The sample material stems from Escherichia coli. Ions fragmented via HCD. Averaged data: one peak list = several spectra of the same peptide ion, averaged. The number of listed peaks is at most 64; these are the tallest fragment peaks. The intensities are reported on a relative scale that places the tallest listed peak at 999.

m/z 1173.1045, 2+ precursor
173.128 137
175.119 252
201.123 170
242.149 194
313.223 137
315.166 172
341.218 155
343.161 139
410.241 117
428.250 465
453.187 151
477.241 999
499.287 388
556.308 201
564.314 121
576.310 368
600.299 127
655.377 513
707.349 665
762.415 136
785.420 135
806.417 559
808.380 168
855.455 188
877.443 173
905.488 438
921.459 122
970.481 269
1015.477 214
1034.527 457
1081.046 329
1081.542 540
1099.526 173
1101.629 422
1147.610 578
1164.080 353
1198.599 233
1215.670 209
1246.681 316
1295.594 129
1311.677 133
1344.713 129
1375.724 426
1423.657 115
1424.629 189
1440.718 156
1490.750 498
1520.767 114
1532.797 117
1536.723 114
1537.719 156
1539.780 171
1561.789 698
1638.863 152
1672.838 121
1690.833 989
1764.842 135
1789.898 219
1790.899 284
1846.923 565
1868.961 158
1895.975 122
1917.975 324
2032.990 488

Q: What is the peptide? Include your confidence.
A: ALKDAGVEADEVLEVVMVGGSTR - 99%

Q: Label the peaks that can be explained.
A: y1 = 175.12, b3 = 313.22, internal KDA = 315.17, internal DAGV = 343.16, b4-H2O = 410.24, b4 = 428.25, y5 = 477.24, b5 = 499.29, b6 = 556.31, y6 = 576.31, b7 = 655.38, y7 = 707.35, y8 = 806.42, b9 = 855.46, y9 = 905.49, b10 = 970.48, y10 = 1034.53, y21++ = 1081.05, y21++ isotope = 1081.54, b11 = 1099.53, y11 = 1147.61, b12 = 1198.60, y12 = 1246.68, b13 = 1311.68, y13 = 1375.72, b14 = 1440.72, y14 = 1490.75, b15 = 1539.78, y15 = 1561.79, b16 = 1638.86, y16 = 1690.83, y17 = 1789.90, y17 isotope = 1790.90, y18 = 1846.92, b18 = 1868.96, y20 = 2032.99

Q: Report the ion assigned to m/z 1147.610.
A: The peak at m/z 1147.610 is the ion y11, which here means the last 11 residues (LEVVMVGGSTR), charge 1+.

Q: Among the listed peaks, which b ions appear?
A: b3, b4, b5, b6, b7, b9, b10, b11, b12, b13, b14, b15, b16 and b18.

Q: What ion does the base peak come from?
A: At m/z 477.241: y5, corresponding to the last 5 residues (GGSTR), charge 1+.

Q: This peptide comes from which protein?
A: Chaperone protein HscA (hscA, P0A6Z1), residues 318 to 340.